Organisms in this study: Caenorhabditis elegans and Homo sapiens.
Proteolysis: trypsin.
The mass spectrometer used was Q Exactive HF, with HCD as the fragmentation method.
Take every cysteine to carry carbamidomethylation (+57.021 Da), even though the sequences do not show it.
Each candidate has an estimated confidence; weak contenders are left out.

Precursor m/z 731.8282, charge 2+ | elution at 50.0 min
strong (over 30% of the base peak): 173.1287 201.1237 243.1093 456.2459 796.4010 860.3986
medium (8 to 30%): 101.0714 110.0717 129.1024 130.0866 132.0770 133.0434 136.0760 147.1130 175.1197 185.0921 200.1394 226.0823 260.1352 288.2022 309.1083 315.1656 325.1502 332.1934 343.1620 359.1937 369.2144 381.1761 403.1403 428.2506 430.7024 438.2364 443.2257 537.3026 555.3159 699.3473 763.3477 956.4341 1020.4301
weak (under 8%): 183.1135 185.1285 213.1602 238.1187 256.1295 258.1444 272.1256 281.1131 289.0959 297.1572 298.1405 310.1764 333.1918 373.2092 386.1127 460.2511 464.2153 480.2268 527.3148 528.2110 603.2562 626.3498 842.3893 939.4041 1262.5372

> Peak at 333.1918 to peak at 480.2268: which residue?
The match is methionine (M) with oxidation: gap 147.0350, residue mass 147.0354.

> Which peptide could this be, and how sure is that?
TVNQCPPGEM(ox)WK - 0.99

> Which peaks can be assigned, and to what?
imm(Q) at 101.07 | y1-H2O at 129.10 | y1-NH3 at 130.09 | imm(C(cam)) at 133.04 | y1 at 147.11 | a2 at 173.13 | b2-H2O at 183.11 | b2 at 201.12 | b3-H2O at 297.16 | b3-NH3 at 298.14 | b3 at 315.17 | y2 at 333.19 | internal PPGE at 381.18 | internal NQC at 403.14 | y7^2 at 430.70 | b4 at 443.23 | y3 at 480.23 | internal PPGEM(ox) at 528.21 | b5 at 603.26 | y6-CH4SO at 699.35 | y6 at 763.35 | y7-CH4SO at 796.40 | y7-H2O at 842.39 | y7 at 860.40 | y8-CH4SO at 956.43 | y8 at 1020.43 | y10 at 1262.54

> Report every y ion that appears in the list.
y1, y2, y3, y6, y7, y8 and y10.

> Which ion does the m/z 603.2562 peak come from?
Ion b5 is the peak at m/z 603.2562: the first 5 residues (TVNQC), charge 1+.

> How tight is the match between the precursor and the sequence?
The computed m/z is 731.8263; the error is therefore +2.6 ppm.